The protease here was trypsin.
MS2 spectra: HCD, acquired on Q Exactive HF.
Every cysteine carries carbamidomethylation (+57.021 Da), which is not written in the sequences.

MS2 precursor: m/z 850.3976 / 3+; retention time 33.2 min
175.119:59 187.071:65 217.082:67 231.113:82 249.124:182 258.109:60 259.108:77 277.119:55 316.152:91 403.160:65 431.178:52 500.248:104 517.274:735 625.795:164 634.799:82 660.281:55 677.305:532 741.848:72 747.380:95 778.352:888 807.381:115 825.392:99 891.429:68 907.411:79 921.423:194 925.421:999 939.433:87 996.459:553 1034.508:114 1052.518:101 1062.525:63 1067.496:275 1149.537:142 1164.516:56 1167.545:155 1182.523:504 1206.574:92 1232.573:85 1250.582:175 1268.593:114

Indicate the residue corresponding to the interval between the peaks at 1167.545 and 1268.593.
Measured gap 101.048 versus residue mass 101.048: a match to threonine (T).

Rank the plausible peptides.
EFGSPHGINLDTVDAAFTCPGTSR
Confidence in the match: firm

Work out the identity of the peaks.
y8 925.421; y7 778.352; y5 517.274; y9 996.459; y6 677.305; y11 1182.523; y10 1067.496; b9-H2O 921.423; a2 249.124; b12-H2O 1250.582; b12-H2O++ 625.795; b11 1167.545; b11-H2O 1149.537; b8-H2O 807.381; b12 1268.593; b10-H2O 1034.508; y5-NH3 500.248; b10 1052.518; b8 825.392; int. DTV 316.152; b9 939.433; b12++ 634.799; y8-H2O 907.411; b2-H2O 259.108; b14++ 741.848; int. DT 217.082; int. DA 187.071; b4-H2O 403.160; int. DAA 258.109; y1 175.119; y11-H2O 1164.516; y6-NH3 660.281; b2 277.119; int. DTVD 431.178

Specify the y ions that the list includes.
y1, y5, y6, y7, y8, y9, y10 and y11.

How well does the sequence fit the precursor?
With a calculated m/z of 850.3957, the error comes to +2.2 ppm.

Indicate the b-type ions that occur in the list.
b2, b8, b9, b10, b11, b12 and b14.